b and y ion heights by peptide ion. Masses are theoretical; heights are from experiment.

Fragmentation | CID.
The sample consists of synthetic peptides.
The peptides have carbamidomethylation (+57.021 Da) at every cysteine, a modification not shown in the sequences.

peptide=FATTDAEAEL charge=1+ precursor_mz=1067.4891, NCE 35
532.261 [0.02] <y5>
536.235 [0.06] <b5>
607.272 [0.06] <b6>
647.288 [0.04] <y6>
736.315 [0.23] <b7>
748.336 [0.03] <y7>
807.352 [0.41] <b8>
849.384 [0.09] <y8>
920.421 [0.02] <y9>
936.395 [1.00] <b9>

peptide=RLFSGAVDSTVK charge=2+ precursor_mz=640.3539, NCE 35
246.181 [0.07] <y2>
270.192 [0.03] <b2>
316.679 [0.01] <b6^2>
347.229 [0.03] <y3>
366.214 [0.03] <b7^2>
417.261 [0.03] <b3>
423.727 [0.05] <b8^2>
434.261 [0.59] <y4>
467.243 [0.03] <b9^2>
504.293 [0.03] <b4>
549.288 [0.07] <y5>
561.314 [0.02] <b5>
632.352 [0.24] <b6>
731.420 [0.21] <b7>
846.447 [1.00] <b8>
863.447 [0.04] <y9>
933.479 [0.07] <b9>
1010.515 [0.03] <y10>
1034.526 [0.25] <b10>
1123.599 [0.05] <y11>
1133.595 [0.38] <b11>

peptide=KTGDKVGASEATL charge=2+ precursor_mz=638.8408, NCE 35
230.150 [0.11] <b2>
233.150 [0.13] <y2>
287.171 [0.02] <b3>
304.187 [0.79] <y3>
379.214 [0.03] <b8^2>
402.198 [0.22] <b4>
422.730 [0.03] <b9^2>
433.229 [0.04] <y4>
438.245 [0.01] <y9^2>
487.251 [0.11] <b10^2>
495.759 [0.03] <y10^2>
520.261 [0.11] <y5>
522.770 [0.28] <b11^2>
524.269 [0.04] <y11^2>
530.293 [0.15] <b5>
573.293 [1.00] <b12^2>
574.793 [0.07] <y12^2>
591.298 [0.06] <y6>
629.362 [0.87] <b6>
648.320 [0.03] <y7>
686.383 [0.10] <b7>
747.388 [0.09] <y8>
757.420 [0.33] <b8>
844.452 [0.12] <b9>
875.483 [0.31] <y9>
973.495 [0.22] <b10>
990.510 [0.02] <y10>
1044.532 [0.34] <b11>
1047.532 [0.26] <y11>
1145.580 [0.02] <b12>
1148.579 [0.48] <y12>

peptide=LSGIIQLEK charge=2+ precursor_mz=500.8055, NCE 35
147.113 [0.02] <y1>
201.123 [0.22] <b2>
258.145 [0.11] <b3>
259.153 [0.02] <y4^2>
276.155 [0.06] <y2>
371.229 [0.24] <b4>
372.237 [0.08] <y6^2>
389.239 [0.09] <y3>
400.747 [0.13] <y7^2>
444.263 [0.07] <y8^2>
484.313 [0.14] <b5>
517.298 [0.20] <y4>
612.372 [0.09] <b6>
630.382 [0.97] <y5>
725.456 [0.10] <b7>
743.466 [0.07] <y6>
800.488 [1.00] <y7>
854.498 [0.10] <b8>
887.520 [0.29] <y8>

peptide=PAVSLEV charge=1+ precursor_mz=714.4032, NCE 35
247.129 [0.02] <y2>
268.166 [0.11] <b3>
355.198 [0.11] <b4>
360.213 [0.01] <y3>
447.245 [0.05] <y4>
468.282 [0.33] <b5>
546.313 [0.08] <y5>
597.324 [1.00] <b6>

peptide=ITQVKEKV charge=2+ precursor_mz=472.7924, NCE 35
215.139 [0.37] <b2>
246.181 [0.06] <y2>
343.198 [0.20] <b3>
350.205 [0.23] <b6^2>
365.727 [0.44] <y6^2>
375.224 [0.07] <y3>
414.253 [0.29] <b7^2>
416.250 [0.13] <y7^2>
442.266 [0.10] <b4>
503.319 [0.19] <y4>
570.361 [0.02] <b5>
602.387 [0.41] <y5>
699.404 [0.13] <b6>
730.446 [1.00] <y6>
827.499 [0.06] <b7>

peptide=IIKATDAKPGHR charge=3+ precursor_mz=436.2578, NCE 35
175.119 [0.07] <y1>
227.175 [0.08] <b2>
233.630 [0.12] <y4^2>
312.178 [0.02] <y2>
333.196 [0.89] <y6^2>
355.270 [0.07] <b3>
357.213 [0.01] <b7^2>
369.199 [0.06] <y3>
390.709 [0.02] <y7^2>
421.261 [0.33] <b8^2>
426.307 [0.09] <b4>
466.252 [0.75] <y4>
469.787 [0.03] <b9^2>
476.752 [0.22] <y9^2>
527.355 [0.05] <b5>
540.799 [1.00] <y10^2>
566.827 [0.10] <b11^2>
597.341 [0.15] <y11^2>
642.382 [0.45] <b6>
713.419 [0.06] <b7>
841.514 [0.02] <b8>

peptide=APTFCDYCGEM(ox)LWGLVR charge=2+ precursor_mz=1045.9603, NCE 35
387.271 [0.05] <y3>
417.213 [0.08] <b4>
444.293 [1.00] <y4>
510.271 [0.02] <y8^2>
577.244 [0.11] <b5>
630.372 [0.81] <y5>
692.271 [0.54] <b6>
700.328 [0.02] <y11^2>
743.456 [0.50] <y6>
757.842 [0.04] <y12^2>
837.857 [0.22] <y13^2>
855.334 [0.22] <b7>
890.492 [0.43] <y7>
911.391 [0.14] <y14^2>
961.915 [0.13] <y15^2>
1010.442 [0.48] <y16^2>
1015.365 [1.00] <b8>
1019.534 [0.24] <y8>
1072.386 [0.04] <b9>
1076.556 [0.91] <y9>
1201.429 [0.27] <b10>
1236.586 [0.94] <y10>
1348.464 [0.09] <b11>
1399.650 [0.64] <y11>
1461.548 [0.32] <b12>
1514.677 [0.49] <y12>
1647.628 [0.36] <b13>
1674.707 [0.37] <y13>
1704.649 [0.04] <b14>
1817.733 [0.08] <b15>
1821.776 [0.09] <y14>
1916.802 [0.19] <b16>
1922.823 [0.08] <y15>

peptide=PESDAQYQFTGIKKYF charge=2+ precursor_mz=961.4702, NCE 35
314.135 [0.02] <b3>
329.150 [0.05] <y2>
429.162 [0.09] <b4>
457.245 [0.15] <y3>
500.199 [0.01] <b5>
566.313 [0.01] <y9^2>
585.340 [0.27] <y4>
628.257 [0.08] <b6>
647.845 [0.02] <y10^2>
698.424 [0.05] <y5>
711.874 [0.02] <y11^2>
733.352 [0.11] <b13^2>
747.393 [0.03] <y12^2>
755.445 [0.15] <y6>
791.321 [0.04] <b7>
797.399 [0.12] <b14^2>
804.906 [0.04] <y13^2>
848.422 [0.05] <y14^2>
856.493 [0.29] <y7>
878.931 [1.00] <b15^2>
912.944 [0.04] <y15^2>
919.379 [0.17] <b8>
1003.561 [0.18] <y8>
1066.448 [0.11] <b9>
1131.620 [0.03] <y9>
1167.495 [0.19] <b10>
1224.517 [0.04] <b11>
1294.683 [0.12] <y10>
1337.601 [0.23] <b12>
1422.742 [0.02] <y11>
1465.696 [0.05] <b13>
1593.791 [0.05] <b14>

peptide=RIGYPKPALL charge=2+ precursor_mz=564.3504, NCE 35
245.186 [0.08] <y2>
270.192 [0.04] <b2>
327.214 [0.05] <b3>
406.742 [0.07] <b7^2>
413.276 [0.29] <y4>
442.261 [0.29] <b8^2>
486.300 [0.03] <y9^2>
490.277 [0.71] <b4>
498.803 [0.52] <b9^2>
541.371 [0.17] <y5>
587.330 [0.06] <b5>
638.424 [0.05] <y6>
715.425 [1.00] <b6>
801.487 [0.02] <y7>
812.478 [0.01] <b7>
858.508 [0.01] <y8>
883.515 [0.09] <b8>
971.592 [0.03] <y9>
996.599 [0.01] <b9>

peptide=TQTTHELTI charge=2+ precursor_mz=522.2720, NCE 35
230.114 [0.20] <b2>
233.150 [0.56] <y2>
331.161 [0.02] <b3>
346.234 [0.03] <y3>
357.195 [0.05] <y6^2>
406.201 [0.08] <b7^2>
407.719 [0.06] <y7^2>
456.725 [0.97] <b8^2>
471.748 [0.02] <y8^2>
475.276 [0.05] <y4>
569.268 [0.05] <b5>
612.335 [0.04] <y5>
698.310 [0.07] <b6>
713.383 [0.16] <y6>
811.394 [1.00] <b7>
814.430 [0.44] <y7>
912.442 [0.58] <b8>